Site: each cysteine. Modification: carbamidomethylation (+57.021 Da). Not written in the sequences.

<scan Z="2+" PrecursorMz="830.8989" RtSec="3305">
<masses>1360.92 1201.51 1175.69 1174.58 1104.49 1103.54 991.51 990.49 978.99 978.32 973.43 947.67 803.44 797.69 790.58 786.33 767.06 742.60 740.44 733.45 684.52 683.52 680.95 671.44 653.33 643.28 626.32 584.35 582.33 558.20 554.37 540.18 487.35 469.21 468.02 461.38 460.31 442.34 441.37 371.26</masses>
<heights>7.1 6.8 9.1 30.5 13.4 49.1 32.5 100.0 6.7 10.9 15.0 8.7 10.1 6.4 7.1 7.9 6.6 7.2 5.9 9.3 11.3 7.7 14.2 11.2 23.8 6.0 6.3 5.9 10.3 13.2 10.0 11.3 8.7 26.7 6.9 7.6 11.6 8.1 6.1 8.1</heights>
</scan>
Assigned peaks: 460.31 -> y4, 733.45 -> y6, 990.49 -> y8, 1103.54 -> y9, 1174.58 -> y10, 680.95 -> y11(2+), 487.35 -> b5, 558.20 -> b6, 671.44 -> b7, 1201.51 -> b11, 442.34 -> y4-H2O, 973.43 -> y8-NH3, 786.33 -> y14-H2O(2+), 469.21 -> b5-H2O, 540.18 -> b6-H2O, 653.33 -> b7-H2O, 803.44 -> a8, 991.51 -> y8 13C, 1104.49 -> y9 13C, 1175.69 -> y10 13C
Call: ASAAWALCPCIQNAK
P(correct): 0.90
Modifications: only the fixed ones | Calculated mass: 1659.7861 Da | Mass error: -1.7 ppm | Explained intensity: 73% | Bonds covered: 6 of 14 | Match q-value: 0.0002 | Order not shown by the fragments: A1-A4, C8-P9, C10-I11, Q12-K15

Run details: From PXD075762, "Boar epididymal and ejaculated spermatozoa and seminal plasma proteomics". The sample was obtained from Sus scrofa domesticus. The protease here was trypsin. Instrument used: LTQ Orbitrap Velos. Fragmentation used: CID. Fragment tolerance: 0.5 m/z.